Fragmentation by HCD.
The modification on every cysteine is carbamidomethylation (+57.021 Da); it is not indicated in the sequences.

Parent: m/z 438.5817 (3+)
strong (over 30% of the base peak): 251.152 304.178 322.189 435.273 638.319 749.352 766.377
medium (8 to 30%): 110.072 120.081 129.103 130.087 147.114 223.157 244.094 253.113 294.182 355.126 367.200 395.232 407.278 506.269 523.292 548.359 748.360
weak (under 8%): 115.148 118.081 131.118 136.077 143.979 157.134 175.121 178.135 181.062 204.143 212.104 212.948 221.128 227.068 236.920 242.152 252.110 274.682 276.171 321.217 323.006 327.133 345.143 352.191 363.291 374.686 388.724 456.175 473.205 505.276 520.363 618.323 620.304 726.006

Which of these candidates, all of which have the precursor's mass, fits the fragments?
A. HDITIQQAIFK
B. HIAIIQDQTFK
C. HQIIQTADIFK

B - HIAIIQDQTFK. Count of matched b and y ions: 2 for A, 11 for B and 2 for C.

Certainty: 99%
Ion assignments: 435.27 [b4]; 638.32 [y5]; 749.35 [y6-NH3]; 322.19 [b3]; 766.38 [y6]; 251.15 [b2]; 304.18 [b3-H2O]; 223.16 [a2]; 294.18 [y2]; 110.07 [imm H]; 147.11 [y1]; 407.28 [a4]; 506.27 [y4-NH3]; 548.36 [b5]; 244.09 [internal QD]; 523.29 [y4]; 120.08 [imm F]; 395.23 [y3]; 129.10 [y1-H2O]; 130.09 [y1-NH3]; 748.36 [y6-H2O]; 327.13 [internal DQT-H2O]; 520.36 [a5]; 345.14 [internal DQT]; 620.30 [y5-H2O]; 374.69 [y6-H2O^2+]; 505.28 [y4-H2O]; 242.15 [internal IQ]; 276.17 [y2-H2O]; 473.21 [internal QDQT]; 274.68 [b5^2+]